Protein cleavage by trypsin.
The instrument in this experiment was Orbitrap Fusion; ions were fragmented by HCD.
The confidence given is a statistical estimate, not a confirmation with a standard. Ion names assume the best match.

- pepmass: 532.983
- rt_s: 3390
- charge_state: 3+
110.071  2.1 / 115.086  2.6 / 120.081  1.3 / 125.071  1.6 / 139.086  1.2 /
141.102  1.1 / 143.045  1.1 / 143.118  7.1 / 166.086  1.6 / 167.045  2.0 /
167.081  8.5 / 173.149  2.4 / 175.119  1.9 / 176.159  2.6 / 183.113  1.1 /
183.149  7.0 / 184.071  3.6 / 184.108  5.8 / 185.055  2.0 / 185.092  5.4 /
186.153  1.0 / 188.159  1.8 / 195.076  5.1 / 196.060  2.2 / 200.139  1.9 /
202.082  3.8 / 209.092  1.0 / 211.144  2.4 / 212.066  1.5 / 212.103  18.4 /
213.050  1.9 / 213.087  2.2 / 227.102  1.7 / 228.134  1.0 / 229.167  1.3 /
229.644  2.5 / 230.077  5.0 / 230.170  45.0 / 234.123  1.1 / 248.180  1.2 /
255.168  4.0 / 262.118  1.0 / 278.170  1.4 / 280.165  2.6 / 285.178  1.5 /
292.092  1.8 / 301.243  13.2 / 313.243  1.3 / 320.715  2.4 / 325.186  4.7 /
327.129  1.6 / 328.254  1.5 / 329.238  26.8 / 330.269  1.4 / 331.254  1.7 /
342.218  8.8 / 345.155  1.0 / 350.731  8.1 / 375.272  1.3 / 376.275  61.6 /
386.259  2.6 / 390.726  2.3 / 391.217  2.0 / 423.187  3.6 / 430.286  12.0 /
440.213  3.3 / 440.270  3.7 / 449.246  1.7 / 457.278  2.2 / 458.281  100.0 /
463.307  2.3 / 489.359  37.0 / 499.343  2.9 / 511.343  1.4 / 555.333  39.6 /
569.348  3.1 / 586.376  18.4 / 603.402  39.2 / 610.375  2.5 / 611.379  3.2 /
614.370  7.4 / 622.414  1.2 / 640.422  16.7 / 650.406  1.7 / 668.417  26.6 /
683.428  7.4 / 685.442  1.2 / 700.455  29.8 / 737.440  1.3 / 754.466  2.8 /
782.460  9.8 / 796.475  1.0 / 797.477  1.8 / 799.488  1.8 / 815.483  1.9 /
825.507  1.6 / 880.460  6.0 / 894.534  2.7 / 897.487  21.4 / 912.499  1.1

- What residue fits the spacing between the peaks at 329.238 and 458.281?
  The gap comes to 129.043. The residue that fits is glutamate (E), residue mass 129.043.

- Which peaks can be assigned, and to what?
  183.149 (PI-CO internal); 184.108 (PN-CO internal); 185.092 (DP-CO internal); 200.139 (IN-CO internal); 202.082 (ND-CO internal); 209.092 (EP-H2O internal); 211.144 (PI internal); 212.103 (PN internal); 213.087 (DP internal); 227.102 (EP internal); 228.134 (IN internal); 230.077 (ND internal); 230.170 (cleaved tag); 301.243 (a1); 325.186 (PIN internal); 327.129 (NDP internal); 329.238 (b1); 342.218 (y4-NH3 2+); 350.731 (y4 2+); 376.275 (y1); 430.286 (a2); 440.213 (PIND internal); 440.270 (b2-H2O); 458.281 (b2); 489.359 (y2); 555.333 (b3); 586.376 (y3-NH3); 603.402 (y3); 640.422 (a4); 650.406 (b4-H2O); 668.417 (b4); 683.428 (y4-NH3); 700.455 (y4); 754.466 (a5); 782.460 (b5); 797.477 (y5-H2O); 815.483 (y5); 880.460 (b6-NH3); 897.487 (b6); 912.499 (y6-NH3)

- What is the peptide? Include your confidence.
  (tmt)-VEPINDPNLK(tmt)
Probability: 99%

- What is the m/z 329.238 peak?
  The peak at m/z 329.238 comes from b1, that is, the first residue (V), charge 1+.

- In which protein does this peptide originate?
  Titin (sls, Q9I7U4), residues 2113 to 2122.

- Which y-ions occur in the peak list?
  y1, y2, y3, y4 and y5.

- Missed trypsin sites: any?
  No, none.